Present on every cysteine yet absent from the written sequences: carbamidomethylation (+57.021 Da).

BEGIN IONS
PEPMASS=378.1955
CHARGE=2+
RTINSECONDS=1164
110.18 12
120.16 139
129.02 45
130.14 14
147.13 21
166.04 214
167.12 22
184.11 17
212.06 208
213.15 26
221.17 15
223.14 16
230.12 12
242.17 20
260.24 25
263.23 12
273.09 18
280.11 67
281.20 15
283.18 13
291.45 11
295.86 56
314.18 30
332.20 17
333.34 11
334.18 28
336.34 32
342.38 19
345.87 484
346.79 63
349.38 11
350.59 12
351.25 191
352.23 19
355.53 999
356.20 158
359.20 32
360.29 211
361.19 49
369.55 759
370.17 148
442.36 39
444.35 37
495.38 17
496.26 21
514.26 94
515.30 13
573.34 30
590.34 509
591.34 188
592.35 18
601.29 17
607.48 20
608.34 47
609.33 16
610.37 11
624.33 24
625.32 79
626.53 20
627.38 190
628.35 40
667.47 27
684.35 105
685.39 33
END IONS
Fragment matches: 120.16 is Imm-F; 129.02 is b2; 166.04 is y1; 242.17 is b3; 280.11 is y2; 314.18 is y5++; 351.25 is a4; 359.20 is y3-H2O; 369.55 is p-H2O++; 370.17 is p-NH3++; 496.26 is y4-H2O; 514.26 is y4; 515.30 is y4 13C; 573.34 is b6-NH3; 590.34 is b6; 591.34 is b6 13C; 627.38 is y5; 628.35 is y5 13C; 684.35 is y6; 685.39 is y6 13C
Candidate sequences:
1. AGIHPNF	0.95
Modified residues: none
Formula: C35H50N10O9
Monoisotopic mass: 754.3762 Da
Precursor mass error: +0.3 ppm
Backbone bonds with an ion: 5 of 6
Source protein: Large ribosomal subunit protein bL31 (rpmE, Q03223)
Protein's organism: Bacillus subtilis
Precursor neutral mass: 754.376 Da
Order taken from the database: H4-P5

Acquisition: The specimen is from Bacillus subtilis subsp. subtilis str. 168. Cells sonicated; optional small-protein enrichment on 8.5 nm pore styrene-divinylbenzene resin; TCEP/iodoacetamide; digestion with trypsin, Lys-C or Arg-C (RapiGest in main experiment); C18 tips; nanoLC C18 20 cm; top20 CID on Orbitrap Elite or top10 HCD on Q Exactive. Conditions of this sample: strain: 168 trp+; material: cells (intracellular proteins); extract: Lys-C digest; method: LTQ Orbitrap Elite, CID. The peptides come from proteins digested with trypsin. Ion dissociation was performed by CID. Fragment m/z values are accurate only to about 0.5.